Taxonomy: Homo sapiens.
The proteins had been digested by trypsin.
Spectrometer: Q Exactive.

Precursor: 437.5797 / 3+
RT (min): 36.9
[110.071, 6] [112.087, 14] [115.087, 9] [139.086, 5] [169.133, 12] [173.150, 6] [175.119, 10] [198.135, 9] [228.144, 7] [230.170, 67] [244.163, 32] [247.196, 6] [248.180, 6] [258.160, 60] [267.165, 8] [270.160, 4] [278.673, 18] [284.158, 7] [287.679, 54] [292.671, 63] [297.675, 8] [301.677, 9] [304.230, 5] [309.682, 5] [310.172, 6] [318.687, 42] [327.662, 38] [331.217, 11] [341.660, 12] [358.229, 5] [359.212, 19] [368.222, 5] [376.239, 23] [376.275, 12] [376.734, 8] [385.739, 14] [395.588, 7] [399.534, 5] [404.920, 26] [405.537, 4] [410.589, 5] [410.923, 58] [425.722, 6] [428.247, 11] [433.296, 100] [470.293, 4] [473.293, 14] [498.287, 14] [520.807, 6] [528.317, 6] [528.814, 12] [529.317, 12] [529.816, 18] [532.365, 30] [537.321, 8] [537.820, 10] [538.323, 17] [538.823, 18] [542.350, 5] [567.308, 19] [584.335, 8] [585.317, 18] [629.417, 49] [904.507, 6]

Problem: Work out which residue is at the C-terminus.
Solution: K (lysine).

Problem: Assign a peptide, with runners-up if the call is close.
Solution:
#1 (+229.16)-ERS(+79.97)PVGK(+229.16), 0.99

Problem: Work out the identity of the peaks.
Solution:
112.087,imm R-NH3
230.170,intact tag
258.160,b2^2
292.671,b3-H3PO4^2
331.217,a1
341.660,b3^2
359.212,b1
376.275,y1
404.920,parent-H3PO4^3
433.296,y2
498.287,b2-NH3
532.365,y3
584.335,b3-H3PO4
629.417,y4

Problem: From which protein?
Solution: Torsin-1A-interacting protein 1 (TOR1AIP1, Q5JTV8), residues 77 to 83.

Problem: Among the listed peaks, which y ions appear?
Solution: y1, y2, y3 and y4.